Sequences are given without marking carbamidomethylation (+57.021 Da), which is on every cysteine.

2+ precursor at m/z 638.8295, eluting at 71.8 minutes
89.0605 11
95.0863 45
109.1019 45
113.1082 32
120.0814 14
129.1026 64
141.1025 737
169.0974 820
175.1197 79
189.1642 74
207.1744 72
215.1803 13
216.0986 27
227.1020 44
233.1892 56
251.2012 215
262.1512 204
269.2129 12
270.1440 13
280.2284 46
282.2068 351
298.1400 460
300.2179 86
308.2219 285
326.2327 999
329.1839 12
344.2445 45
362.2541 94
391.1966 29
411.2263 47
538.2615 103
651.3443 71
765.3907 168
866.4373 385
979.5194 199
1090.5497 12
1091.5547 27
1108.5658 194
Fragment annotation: 175.1197 -> y1, 262.1512 -> y2, 391.1966 -> y3, 538.2615 -> y4, 651.3443 -> y5, 765.3907 -> y6, 866.4373 -> y7, 979.5194 -> y8, 1108.5658 -> y9, 169.0974 -> b2, 298.1400 -> b3, 411.2263 -> b4, 1090.5497 -> y9-H2O, 141.1025 -> a2, 270.1440 -> a3, 216.0986 -> TN internal, 329.1839 -> LTN internal, 120.0814 -> F immonium
Peptide: (+26)-AAELTNLFESR
Estimated confidence: 80%
Competing matches: -

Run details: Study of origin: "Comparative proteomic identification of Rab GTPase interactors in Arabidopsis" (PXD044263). This one is from Arabidopsis thaliana. Recorded for this sample: strain: Col-0; material: roots; treatment: naphthyl acetic acid; dose: 5 µM; time: 3 days after treatment (17 days growth); medium: 0.3x Murashige and Skoog, 1% sucrose, liquid; extract: anti-GFP co-immunoprecipitation of crosslinked microsomes. Digestion was done with trypsin. The measurements were made on Q Exactive.